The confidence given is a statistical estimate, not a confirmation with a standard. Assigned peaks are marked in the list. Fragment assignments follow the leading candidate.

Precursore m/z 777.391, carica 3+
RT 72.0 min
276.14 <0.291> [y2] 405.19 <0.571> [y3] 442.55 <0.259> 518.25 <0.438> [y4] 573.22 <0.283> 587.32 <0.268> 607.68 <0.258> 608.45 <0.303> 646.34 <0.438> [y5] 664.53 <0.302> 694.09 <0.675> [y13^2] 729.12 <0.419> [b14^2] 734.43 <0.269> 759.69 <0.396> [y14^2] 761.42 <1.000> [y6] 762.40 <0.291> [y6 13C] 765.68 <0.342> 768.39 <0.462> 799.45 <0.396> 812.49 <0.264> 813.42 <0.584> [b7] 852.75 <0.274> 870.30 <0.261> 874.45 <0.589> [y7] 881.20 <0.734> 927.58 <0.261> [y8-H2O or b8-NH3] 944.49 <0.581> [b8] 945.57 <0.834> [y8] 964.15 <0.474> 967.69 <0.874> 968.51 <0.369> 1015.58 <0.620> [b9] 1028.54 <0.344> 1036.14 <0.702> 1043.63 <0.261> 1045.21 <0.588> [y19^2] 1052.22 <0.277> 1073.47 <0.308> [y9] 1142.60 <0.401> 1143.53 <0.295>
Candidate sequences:
- IQWSNALMAGGQQALDQLETR (almost certain, 99%)
Mods: none
Elemental formula: C99H160N30O33S
Monoisotopic mass: 2329.1485 Da
Explained intensity: 51%
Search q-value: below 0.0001
Measured neutral mass: 2329.151 Da
Residues whose order the peaks leave open: I1-Q2, W3-L7, G10-Q12, T20-R21

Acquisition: The origin of the sample is Cutibacterium granulosum DSM 20700. Digest: trypsin. Fragmentation: CID; instrument: Orbitrap Fusion Lumos. Fragment m/z values are accurate only to about 0.5.